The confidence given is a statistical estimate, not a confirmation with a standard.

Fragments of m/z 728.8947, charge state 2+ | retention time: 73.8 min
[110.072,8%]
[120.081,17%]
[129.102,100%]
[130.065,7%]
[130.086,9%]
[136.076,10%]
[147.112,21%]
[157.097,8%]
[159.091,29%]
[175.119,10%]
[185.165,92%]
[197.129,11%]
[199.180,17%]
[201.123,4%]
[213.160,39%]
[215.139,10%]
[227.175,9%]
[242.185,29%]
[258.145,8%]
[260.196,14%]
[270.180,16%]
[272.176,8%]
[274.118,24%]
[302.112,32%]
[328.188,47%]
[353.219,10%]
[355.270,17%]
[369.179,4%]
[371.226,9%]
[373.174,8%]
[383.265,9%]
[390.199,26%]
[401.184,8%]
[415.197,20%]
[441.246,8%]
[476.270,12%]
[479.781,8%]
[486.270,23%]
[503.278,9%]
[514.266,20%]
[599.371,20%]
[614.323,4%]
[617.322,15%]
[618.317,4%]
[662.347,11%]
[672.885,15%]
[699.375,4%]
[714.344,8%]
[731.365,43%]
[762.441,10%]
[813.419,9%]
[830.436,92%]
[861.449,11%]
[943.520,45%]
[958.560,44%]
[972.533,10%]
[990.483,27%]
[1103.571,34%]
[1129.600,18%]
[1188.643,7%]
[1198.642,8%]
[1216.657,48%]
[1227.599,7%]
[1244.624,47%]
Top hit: LVDWIVNNINEK
Posterior probability: 0.99
Modified residues: none | Formula: C66H105N17O20 | Theoretical neutral mass: 1455.7722 Da | Explained intensity: 61% | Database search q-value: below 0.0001 | Measured neutral mass: 1455.775 Da | Order not shown by the fragments: L1-V2, N10-E11
Ion assignments:
y1: 147.112
y3: 390.199
y4: 503.278
y5: 617.322
y6: 731.365
y7: 830.436
y8: 943.520
y9: 1129.600
y10: 1244.624
b2: 213.160
b3: 328.188
b4: 514.266
y1-H2O: 129.102
y1-NH3: 130.086
y2-H2O: 258.145
y3-NH3: 373.174
y6-NH3: 714.344
y10-NH3: 1227.599
a2: 185.165
a4: 486.270
internal-DW-CO: 274.118
internal-DW: 302.112
internal-VDW: 401.184
internal-DWI: 415.197
internal-IVNN: 441.246
W immonium: 159.091
Further peaks fit a co-eluting peptide: LKLLEQAWSELK (2+, m/z 729.43): b2 242.185, y2 260.196, b3 355.270, y4 476.270, y5 662.347, y7 861.449, y8 990.483, y9 1103.571, b10 1198.642, y10 1216.657

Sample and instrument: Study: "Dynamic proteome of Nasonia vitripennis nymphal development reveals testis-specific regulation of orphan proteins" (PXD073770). The sample comes from Nasonia vitripennis. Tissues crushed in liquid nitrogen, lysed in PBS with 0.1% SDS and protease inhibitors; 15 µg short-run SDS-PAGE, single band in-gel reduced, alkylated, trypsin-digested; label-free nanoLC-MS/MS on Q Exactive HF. Digest: trypsin. Tandem mass spectra were obtained on Q Exactive HF.